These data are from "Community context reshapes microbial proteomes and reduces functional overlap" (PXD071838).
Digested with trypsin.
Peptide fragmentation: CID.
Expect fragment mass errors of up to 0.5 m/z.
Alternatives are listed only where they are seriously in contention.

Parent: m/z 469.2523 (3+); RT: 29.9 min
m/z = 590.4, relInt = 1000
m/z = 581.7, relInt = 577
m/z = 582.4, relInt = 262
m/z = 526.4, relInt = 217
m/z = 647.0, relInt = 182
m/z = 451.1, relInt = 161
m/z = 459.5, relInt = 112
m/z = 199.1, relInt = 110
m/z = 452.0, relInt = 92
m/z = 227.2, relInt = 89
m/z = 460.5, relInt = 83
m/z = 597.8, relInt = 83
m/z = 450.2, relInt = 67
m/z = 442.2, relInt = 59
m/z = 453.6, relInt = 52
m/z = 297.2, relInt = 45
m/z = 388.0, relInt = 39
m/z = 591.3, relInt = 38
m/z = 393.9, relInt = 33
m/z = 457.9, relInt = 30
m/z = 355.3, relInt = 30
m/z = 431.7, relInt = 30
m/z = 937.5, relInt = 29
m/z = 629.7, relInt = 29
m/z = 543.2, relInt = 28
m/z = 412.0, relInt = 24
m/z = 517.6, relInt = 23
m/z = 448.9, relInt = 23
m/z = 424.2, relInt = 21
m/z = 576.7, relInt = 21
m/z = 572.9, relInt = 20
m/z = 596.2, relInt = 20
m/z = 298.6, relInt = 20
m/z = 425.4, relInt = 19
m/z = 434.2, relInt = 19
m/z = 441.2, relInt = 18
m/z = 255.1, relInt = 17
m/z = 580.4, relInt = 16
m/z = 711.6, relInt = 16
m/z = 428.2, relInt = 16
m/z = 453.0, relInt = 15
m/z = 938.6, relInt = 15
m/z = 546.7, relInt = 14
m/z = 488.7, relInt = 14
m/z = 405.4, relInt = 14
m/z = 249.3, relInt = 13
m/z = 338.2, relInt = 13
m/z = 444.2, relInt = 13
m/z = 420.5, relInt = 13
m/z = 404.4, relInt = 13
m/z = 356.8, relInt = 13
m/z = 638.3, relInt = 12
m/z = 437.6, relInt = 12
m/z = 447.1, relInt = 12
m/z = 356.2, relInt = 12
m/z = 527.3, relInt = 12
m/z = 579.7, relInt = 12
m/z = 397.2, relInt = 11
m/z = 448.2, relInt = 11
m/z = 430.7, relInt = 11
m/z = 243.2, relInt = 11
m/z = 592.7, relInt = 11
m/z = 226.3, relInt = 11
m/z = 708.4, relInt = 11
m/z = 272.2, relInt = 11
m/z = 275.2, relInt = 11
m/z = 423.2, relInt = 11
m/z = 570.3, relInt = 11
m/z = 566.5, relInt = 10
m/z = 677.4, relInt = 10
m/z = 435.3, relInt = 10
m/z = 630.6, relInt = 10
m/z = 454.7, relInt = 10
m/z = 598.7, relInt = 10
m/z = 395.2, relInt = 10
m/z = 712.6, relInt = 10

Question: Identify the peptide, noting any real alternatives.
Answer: {"LLQNPEDAHLQK": 0.99}

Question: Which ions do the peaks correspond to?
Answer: a2 = 199.1, b2 = 227.2, b3 = 355.3, b4-H2O = 451.1, y9++ = 526.4, y10-H2O++ or y10-NH3++ = 581.7, y10++ = 590.4, y11++ = 647.0, y8 = 937.5, y8 iso1 = 938.6

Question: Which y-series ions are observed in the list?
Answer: y8, y9, y10 and y11.

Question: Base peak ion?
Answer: The signal at m/z 590.4 is annotated y10++: the last 10 residues (QNPEDAHLQK), charge 2+.

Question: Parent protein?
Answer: ATP-dependent helicase/nuclease subunit A (addA, A0A1M5ZV60, Butyrivibrio fibrisolvens), residues 83 to 94.

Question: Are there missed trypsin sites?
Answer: None.